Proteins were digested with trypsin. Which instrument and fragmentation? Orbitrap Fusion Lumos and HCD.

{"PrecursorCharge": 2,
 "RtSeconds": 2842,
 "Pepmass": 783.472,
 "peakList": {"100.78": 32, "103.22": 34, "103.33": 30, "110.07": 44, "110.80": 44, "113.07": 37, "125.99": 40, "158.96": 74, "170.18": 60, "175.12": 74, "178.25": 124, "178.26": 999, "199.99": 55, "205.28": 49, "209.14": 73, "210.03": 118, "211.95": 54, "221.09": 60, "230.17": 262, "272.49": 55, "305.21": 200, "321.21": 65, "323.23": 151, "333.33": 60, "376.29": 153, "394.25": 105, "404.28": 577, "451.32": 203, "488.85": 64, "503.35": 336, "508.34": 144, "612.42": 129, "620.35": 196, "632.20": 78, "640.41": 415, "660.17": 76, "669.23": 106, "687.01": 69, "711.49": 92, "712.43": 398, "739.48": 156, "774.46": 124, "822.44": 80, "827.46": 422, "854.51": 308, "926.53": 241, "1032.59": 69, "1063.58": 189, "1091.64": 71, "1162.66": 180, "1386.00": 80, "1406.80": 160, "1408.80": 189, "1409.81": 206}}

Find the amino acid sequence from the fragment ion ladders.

The 2+ precursor ion, m/z 783.472, has neutral mass 1564.929 Da.

y series | from C-terminus | start H2O + H+ (19.018):
y1 451.32: +432.30 = K(+304.21)
y2 508.34: +57.02 = G
y4 712.43: +204.09 = a gap consistent with F + G
y5 827.46: +115.03 = possibly D
y6 926.53: +99.07 = V
y7 1063.58: +137.05 = H
y8 1162.66: +99.08 = V
Spacing between the final y ion and MH+: 403.28 = V with the terminal +304.21

Reading the b ions from the N-terminus, with a proton (1.007) as the start:
b1 404.28: +403.27 = V with the terminal +304.21
b2 503.35: +99.07 = V
b3 640.41: +137.06 = H
b4 739.48: +99.07 = V
b5 854.51: +115.03 = possibly D

The steps fix (+304.21)-VVHV[115.03 Da][204.09 Da]GK(+304.21), where a mass stands for residues that they leave open.

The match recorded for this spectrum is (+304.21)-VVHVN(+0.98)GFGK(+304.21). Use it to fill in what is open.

Gap 115.03 -> N(+0.98) (115.027)
Gap 204.09 -> GF (204.090)
Its calculated mass is 1564.922 Da, and the precursor gives 1564.929.

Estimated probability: 99%
Peaks accounted for: Imm-H (110.07); cleaved tag (305.21); a1 (376.29); b1 (404.28); y1 (451.32); b2 (503.35); y2 (508.34); a3 (612.42); b3 (640.41); a4 (711.49); y4 (712.43); b4 (739.48); prec-H2O++ (774.46); y5 (827.46); b5 (854.51); y6 (926.53); y7 (1063.58); y8 (1162.66)